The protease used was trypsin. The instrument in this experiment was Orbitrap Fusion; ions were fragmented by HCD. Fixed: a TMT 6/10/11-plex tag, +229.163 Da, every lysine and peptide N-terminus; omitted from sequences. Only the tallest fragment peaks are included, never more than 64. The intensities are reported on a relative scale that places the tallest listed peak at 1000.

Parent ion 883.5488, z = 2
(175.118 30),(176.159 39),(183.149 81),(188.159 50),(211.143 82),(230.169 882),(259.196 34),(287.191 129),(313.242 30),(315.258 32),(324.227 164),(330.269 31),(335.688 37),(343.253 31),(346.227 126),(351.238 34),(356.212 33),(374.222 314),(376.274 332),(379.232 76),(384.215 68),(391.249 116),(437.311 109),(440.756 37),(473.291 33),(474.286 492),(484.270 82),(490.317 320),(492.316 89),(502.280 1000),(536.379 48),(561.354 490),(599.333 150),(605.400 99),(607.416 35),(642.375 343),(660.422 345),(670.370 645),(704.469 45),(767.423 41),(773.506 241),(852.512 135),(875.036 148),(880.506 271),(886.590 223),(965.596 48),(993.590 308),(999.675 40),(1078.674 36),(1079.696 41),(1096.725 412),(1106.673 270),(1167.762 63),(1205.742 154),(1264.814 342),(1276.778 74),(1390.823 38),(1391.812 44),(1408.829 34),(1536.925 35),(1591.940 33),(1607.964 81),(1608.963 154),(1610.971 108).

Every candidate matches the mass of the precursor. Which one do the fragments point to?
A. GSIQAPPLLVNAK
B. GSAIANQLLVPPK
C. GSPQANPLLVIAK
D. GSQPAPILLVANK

Candidate D, GSQPAPILLVANK.

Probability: 99%
Annotation: PI-CO internal 183.149, PI internal 211.143, intact tag 230.169, a1 259.196, b1 287.191, PIL internal 324.227, a2 346.227, b2-H2O 356.212, b2 374.222, y1 376.274, PAPI internal 379.232, PILL internal 437.311, y2-NH3 473.291, a3 474.286, b3-H2O 484.270, y2 490.317, PAPIL internal 492.316, b3 502.280, PILLV internal 536.379, y3 561.354, b4 599.333, PAPILL internal 605.400, PILLVA internal 607.416, a5 642.375, y4 660.422, b5 670.370, b6 767.423, y5 773.506, a7 852.512, prec-NH3²⁺ 875.036, b7 880.506, y6 886.590, a8 965.596, b8 993.590, y7 999.675, a9 1078.674, y8-NH3 1079.696, y8 1096.725, b9 1106.673, y9 1167.762, b10 1205.742, y10 1264.814, b11 1276.778, b12 1390.823